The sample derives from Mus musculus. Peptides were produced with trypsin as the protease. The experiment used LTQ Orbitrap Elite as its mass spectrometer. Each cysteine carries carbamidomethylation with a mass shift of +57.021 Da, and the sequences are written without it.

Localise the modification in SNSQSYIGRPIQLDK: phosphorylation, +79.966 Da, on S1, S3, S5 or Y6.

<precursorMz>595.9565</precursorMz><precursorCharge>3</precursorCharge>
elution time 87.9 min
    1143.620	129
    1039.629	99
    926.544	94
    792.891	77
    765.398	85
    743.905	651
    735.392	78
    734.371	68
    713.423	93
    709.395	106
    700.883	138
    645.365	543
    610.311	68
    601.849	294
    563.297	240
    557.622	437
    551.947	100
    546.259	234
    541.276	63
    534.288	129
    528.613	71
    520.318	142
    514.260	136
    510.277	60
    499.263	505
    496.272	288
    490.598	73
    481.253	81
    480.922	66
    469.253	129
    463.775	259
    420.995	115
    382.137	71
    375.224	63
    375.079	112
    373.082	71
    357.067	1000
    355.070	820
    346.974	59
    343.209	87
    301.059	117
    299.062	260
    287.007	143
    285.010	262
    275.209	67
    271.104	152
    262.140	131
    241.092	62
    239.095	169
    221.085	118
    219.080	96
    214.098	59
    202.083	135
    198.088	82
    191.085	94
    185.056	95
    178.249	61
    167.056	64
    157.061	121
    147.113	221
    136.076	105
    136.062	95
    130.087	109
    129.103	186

So it is S3: SNS(+79.97)QSYIGRPIQLDK. Evidence: b2 at 202.083 and y13++ at 792.891. Fits S3. Does not fit S1. y11++ at 645.365 and y12++ at 709.395 can be matched with the modification on S3, but not with it on S5. Looking at y10++ at 601.849, y11++ at 645.365 and y12++ at 709.395, the match is with S3, not with Y6.

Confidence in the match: 99%
Matched peaks: 147.113 -> y1, 262.140 -> y2, 375.224 -> y3, 713.423 -> y6, 926.544 -> y8, 463.775 -> y8++, 1039.629 -> y9, 520.318 -> y9++, 601.849 -> y10++, 645.365 -> y11++, 709.395 -> y12++, 792.891 -> y13++, 202.083 -> b2, 129.103 -> y1-H2O, 130.087 -> y1-NH3, 700.883 -> y12-NH3++, 743.905 -> y13-H3PO4++, 185.056 -> b2-NH3, 271.104 -> b3-H3PO4, 563.297 -> parent-H3PO4+++, 136.076 -> immonium Y